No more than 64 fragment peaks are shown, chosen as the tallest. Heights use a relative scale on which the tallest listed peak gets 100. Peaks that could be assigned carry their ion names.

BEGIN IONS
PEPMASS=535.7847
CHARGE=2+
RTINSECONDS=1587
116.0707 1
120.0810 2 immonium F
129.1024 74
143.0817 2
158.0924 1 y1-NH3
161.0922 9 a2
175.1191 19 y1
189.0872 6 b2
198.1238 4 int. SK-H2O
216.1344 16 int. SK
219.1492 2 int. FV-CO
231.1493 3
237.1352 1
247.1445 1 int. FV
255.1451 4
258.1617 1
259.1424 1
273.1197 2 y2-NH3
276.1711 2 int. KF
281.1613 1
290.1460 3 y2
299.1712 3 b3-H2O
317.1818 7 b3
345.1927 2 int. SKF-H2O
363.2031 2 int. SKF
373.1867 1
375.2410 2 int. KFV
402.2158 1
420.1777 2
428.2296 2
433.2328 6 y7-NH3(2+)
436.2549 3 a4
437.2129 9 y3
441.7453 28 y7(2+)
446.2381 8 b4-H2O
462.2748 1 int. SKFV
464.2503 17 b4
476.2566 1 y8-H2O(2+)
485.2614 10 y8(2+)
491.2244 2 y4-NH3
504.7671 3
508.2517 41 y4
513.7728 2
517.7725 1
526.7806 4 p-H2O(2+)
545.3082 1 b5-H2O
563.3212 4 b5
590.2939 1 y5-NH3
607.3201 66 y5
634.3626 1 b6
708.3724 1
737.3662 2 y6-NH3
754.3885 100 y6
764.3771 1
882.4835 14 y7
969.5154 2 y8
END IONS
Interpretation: TSKFVAFDR 0.99
Modifications: none
Elemental formula: C49H75N13O14
Precursor mass error: -0.7 ppm
Intensity explained: 79%
Bonds covered: 8 of 8
Observed mass: 1069.555 Da
Order taken from the database: none

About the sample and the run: Precursors were fragmented using HCD. These are synthetic peptides, not a digest.